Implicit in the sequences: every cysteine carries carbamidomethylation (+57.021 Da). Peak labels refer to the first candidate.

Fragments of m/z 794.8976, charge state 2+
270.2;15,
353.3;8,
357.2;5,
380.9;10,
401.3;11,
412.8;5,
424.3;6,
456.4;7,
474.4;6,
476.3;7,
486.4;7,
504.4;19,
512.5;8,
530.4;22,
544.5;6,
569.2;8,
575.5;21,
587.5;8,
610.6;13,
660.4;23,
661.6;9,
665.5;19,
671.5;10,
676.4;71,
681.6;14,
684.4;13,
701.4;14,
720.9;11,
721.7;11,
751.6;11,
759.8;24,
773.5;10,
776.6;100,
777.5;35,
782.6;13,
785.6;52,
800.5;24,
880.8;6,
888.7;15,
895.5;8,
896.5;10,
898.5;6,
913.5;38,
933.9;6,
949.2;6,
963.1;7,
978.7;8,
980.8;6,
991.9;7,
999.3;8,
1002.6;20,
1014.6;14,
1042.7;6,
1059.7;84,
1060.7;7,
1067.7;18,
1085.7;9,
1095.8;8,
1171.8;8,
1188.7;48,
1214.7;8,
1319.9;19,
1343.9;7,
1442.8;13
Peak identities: y4 = 504.4; y5 +A = 575.5; y6 +T = 676.4; y8 +VI = 888.7; y9 +N = 1002.6; y10 +G = 1059.7; y11 +E = 1188.7; y12 +M = 1319.9; y12²⁺ = 660.4; b3 +(+26.02)-SGV = 270.2; b4 +M = 401.3; b5 +E = 530.4; b6 +G = 587.5; b7 +N = 701.4; b8 +V = 800.5; b9 +I = 913.5; b10 +T = 1014.6; b11 +A = 1085.7; b12 +E = 1214.7; b13 +E = 1343.9; b14 +V = 1442.8; y4-H2O = 486.4; y10-NH3 = 1042.7; y11-NH3 = 1171.8; b5-H2O = 512.5; b6-H2O = 569.2; b7-NH3 = 684.4; b9-H2O = 895.5; b9-NH3 = 896.5; b11-H2O = 1067.7; prec-H2O²⁺ = 785.6; y10 isotope = 1060.7
First choice: (+26.02)-SGVMEGNVITAEEVK
Certainty: 80%
Runners-up: other (confidence 20%)

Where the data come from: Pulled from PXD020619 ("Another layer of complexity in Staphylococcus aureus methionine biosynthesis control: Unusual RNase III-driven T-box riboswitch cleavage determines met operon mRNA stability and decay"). Sample source (organism): Staphylococcus aureus subsp. aureus str. Newman. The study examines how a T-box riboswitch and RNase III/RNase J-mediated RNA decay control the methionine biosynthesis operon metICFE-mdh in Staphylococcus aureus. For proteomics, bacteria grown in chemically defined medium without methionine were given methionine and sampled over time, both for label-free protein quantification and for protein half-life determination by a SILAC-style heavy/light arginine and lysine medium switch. Sample details: strain: Newman; material: cells; medium: chemically defined medium without methionine; treatment: methionine addition after methionine deprivation; dose: 10 mM methionine. The proteins had been digested by trypsin. Fragment masses are of low resolution, good to about 0.5 m/z.